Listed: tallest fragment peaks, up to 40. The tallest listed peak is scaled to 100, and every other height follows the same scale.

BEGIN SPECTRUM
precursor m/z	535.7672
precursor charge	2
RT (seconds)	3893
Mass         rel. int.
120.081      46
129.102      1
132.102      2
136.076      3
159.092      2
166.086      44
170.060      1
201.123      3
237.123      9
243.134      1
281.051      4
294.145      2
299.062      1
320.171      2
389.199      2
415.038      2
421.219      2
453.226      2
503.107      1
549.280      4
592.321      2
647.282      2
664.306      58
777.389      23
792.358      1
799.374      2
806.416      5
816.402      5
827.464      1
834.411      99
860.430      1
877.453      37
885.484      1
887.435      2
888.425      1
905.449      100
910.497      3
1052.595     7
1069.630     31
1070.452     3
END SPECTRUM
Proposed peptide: RYTQDLGAF
Confidence: 99%
Lower-ranked matches: n/a
Mass error: +0.5 ppm; Protein match: Chloride channel protein 2 (CLCN2, P51788); Residues: 25-33; Taxon: Homo sapiens; Observed mass: 1069.520 Da; Residues the ladder does not order: R1-Y2
Peak annotations: F immonium (120.081), Y immonium (136.076), y1 (166.086), y2 (237.123), y3 (294.145), b2 (320.171), b6²⁺ (389.199), b3 (421.219), b8²⁺ (453.226), b4 (549.280), b5-NH3 (647.282), b5 (664.306), b6 (777.389), a7 (806.416), b7-H2O (816.402), b7 (834.411), a8 (877.453), b8-H2O (887.435), b8-NH3 (888.425), b8 (905.449)

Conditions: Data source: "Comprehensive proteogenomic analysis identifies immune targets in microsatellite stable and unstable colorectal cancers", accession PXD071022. Sampled organism(s): Homo sapiens. Conditions of this sample: material: primary tumor tissue (large intestine); clinical group: colorectal adenocarcinoma; extract: HLA class I peptides (W6/32 immunoprecipitation). There was no protease digestion in this experiment. The peptides were measured on Orbitrap Ascend.